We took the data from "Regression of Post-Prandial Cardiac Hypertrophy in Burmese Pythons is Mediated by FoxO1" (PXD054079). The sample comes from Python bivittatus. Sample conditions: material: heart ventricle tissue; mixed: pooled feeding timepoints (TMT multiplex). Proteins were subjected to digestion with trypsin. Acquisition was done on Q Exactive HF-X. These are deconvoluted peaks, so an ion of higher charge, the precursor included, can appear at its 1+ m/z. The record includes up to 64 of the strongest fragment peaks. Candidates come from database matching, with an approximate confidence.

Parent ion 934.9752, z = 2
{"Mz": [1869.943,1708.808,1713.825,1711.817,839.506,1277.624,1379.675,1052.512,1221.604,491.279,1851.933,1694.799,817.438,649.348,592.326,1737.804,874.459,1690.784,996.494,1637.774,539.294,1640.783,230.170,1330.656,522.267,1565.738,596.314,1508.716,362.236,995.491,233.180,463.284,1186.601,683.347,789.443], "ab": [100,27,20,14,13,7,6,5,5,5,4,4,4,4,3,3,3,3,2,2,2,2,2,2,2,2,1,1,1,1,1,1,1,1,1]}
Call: [TMTpro]-GETGPAGPSGASGPP[Oxidation]GPR
Confidence: 65%
Measured neutral mass: 1867.936 Da
Peak labels: 362.236 (b1), 463.284 (a2), 491.279 (b2), 522.267 (y5-NH3), 539.294 (y5), 592.326 (b3), 596.314 (y6), 649.348 (b4), 683.347 (y7), 789.443 (a6), 817.438 (b6), 874.459 (b7), 995.491 (y11), 1052.512 (y12), 1186.601 (b11), 1277.624 (y15), 1330.656 (b13)